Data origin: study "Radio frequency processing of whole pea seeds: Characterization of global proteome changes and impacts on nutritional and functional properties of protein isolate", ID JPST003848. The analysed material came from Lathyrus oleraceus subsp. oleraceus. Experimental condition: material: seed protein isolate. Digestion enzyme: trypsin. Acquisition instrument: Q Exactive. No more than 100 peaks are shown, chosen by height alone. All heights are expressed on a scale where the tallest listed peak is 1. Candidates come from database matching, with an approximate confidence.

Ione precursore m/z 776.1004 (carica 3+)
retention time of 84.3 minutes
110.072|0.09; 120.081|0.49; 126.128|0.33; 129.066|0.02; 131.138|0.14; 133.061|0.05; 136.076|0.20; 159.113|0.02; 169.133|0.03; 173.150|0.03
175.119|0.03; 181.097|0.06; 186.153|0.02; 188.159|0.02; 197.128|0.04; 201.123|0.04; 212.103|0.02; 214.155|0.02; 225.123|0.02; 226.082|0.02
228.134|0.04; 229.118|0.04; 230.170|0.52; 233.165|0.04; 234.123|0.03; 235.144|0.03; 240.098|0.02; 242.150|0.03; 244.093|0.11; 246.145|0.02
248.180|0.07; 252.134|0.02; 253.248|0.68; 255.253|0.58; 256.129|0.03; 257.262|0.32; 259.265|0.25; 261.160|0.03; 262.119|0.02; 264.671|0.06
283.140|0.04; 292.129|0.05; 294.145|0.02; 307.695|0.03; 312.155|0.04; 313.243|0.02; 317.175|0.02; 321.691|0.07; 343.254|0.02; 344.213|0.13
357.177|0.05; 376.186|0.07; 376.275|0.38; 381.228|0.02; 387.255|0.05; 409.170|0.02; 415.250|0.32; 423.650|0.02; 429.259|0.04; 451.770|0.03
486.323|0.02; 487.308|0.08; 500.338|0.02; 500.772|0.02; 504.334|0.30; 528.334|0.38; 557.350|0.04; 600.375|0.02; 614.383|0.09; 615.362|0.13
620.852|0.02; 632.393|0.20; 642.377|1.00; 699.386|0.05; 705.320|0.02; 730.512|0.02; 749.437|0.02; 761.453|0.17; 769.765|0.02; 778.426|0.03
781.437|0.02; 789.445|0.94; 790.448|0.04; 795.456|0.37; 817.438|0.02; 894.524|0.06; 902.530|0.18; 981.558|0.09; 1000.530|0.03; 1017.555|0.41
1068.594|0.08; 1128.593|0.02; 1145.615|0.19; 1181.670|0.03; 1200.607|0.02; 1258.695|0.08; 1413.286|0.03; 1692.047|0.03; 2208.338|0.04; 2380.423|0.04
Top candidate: [+229.1629]-NALNFLDQLSSVYQQK[+229.1629] - firm
Mods: a TMT 6/10/11-plex tag on the N-terminus and a TMT 6/10/11-plex tag on K16 | Error: +2.5 ppm | Intensity explained: 70% | Cleavages seen: 15 of 15 | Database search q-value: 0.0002
Fragment ions:
120.081 imm(F)
126.128 reporter ion
131.138 reporter ion
136.076 imm(Y)
201.123 int. LS
214.155 int. QL-CO
228.134 int. LN
229.118 int. LD
230.170 cleaved tag
233.165 int. FL-CO
234.123 int. NF-CO
242.150 int. QL
244.093 int. DQ
261.160 int. FL
262.119 int. NF
292.129 int. YQ
344.213 b1
357.177 int. LDQ
376.186 int. FLD
376.275 y1
387.255 a2
415.250 b2
486.323 y2-H2O
487.308 y2-NH3
500.338 a3
504.334 y2
528.334 b3
614.383 y3-H2O
615.362 y3-NH3
632.393 y3
642.377 b4
761.453 a5
778.426 y4-NH3
789.445 b5
790.448 b5 M+1
795.456 y4
894.524 y5
902.530 b6
981.558 y6
1000.530 b7-NH3
1017.555 b7
1068.594 y7
1128.593 b8-NH3
1145.615 b8
1181.670 y8
1258.695 b9